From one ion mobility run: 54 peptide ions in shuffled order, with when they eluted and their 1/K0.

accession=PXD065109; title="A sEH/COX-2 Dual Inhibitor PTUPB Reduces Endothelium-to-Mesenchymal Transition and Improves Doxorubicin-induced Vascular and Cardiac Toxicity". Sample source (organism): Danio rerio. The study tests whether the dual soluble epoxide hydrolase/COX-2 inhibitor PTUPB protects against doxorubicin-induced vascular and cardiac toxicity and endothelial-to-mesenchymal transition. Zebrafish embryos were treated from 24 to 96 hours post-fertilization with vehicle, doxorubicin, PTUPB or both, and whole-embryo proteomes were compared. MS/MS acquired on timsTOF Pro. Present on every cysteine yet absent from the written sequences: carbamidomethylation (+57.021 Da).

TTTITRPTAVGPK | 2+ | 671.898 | 24.9 min | 0.950
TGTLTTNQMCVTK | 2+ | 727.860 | 28.0 min | 0.959
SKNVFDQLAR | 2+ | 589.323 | 32.6 min | 0.874
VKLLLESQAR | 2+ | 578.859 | 31.7 min | 0.878
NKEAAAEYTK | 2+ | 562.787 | 16.4 min | 0.873
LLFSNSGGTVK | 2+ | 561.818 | 34.2 min | 0.850
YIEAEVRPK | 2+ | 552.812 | 23.7 min | 0.887
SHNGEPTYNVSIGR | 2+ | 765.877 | 27.9 min | 0.965
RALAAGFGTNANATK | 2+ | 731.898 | 26.5 min | 0.976
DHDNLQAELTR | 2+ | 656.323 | 28.2 min | 0.919
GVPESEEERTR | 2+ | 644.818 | 18.5 min | 0.900
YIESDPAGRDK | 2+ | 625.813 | 19.8 min | 0.894
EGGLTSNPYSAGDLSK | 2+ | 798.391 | 46.1 min | 0.978
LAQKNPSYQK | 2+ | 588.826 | 17.7 min | 0.896
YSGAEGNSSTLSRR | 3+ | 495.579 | 19.8 min | 0.759
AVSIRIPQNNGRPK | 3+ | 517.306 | 27.3 min | 0.755
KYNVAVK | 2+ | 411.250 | 19.9 min | 0.739
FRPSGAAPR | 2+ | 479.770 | 19.8 min | 0.809
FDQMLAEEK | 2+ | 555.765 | 29.0 min | 0.856
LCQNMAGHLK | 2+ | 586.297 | 23.3 min | 0.913
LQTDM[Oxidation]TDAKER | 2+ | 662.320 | 17.5 min | 0.932
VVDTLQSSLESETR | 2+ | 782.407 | 52.3 min | 0.997
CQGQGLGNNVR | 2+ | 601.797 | 20.7 min | 0.874
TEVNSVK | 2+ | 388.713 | 15.7 min | 0.727
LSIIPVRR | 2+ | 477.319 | 34.2 min | 0.825
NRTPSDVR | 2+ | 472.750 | 15.2 min | 0.778
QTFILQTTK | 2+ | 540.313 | 34.1 min | 0.843
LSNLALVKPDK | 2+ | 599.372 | 31.4 min | 0.910
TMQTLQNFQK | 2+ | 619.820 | 30.2 min | 0.890
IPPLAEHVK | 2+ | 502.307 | 27.4 min | 0.835
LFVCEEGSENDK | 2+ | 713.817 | 28.1 min | 0.946
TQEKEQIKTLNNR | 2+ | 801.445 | 20.0 min | 1.020
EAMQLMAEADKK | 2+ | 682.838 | 29.5 min | 0.978
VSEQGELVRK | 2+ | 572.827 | 20.7 min | 0.882
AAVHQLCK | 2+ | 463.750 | 18.0 min | 0.791
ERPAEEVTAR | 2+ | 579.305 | 19.5 min | 0.857
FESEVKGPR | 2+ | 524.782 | 21.5 min | 0.834
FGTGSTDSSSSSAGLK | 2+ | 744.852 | 24.2 min | 0.991
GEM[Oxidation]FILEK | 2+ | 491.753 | 33.8 min | 0.839
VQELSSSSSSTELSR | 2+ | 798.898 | 25.8 min | 1.007
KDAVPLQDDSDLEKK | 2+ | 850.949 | 26.3 min | 1.036
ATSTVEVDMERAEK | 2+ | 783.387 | 27.4 min | 0.998
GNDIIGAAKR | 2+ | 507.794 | 22.8 min | 0.837
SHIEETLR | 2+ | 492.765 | 21.9 min | 0.828
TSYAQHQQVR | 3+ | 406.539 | 17.5 min | 0.713
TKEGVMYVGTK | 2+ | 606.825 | 24.7 min | 0.884
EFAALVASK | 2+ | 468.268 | 33.7 min | 0.778
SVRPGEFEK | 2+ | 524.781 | 22.0 min | 0.817
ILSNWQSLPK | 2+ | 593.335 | 60.1 min | 0.868
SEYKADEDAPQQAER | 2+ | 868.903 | 20.5 min | 1.022
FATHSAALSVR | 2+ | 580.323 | 26.7 min | 0.885
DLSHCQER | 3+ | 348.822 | 15.6 min | 0.664
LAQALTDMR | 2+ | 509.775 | 30.5 min | 0.823
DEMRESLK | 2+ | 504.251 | 21.0 min | 0.814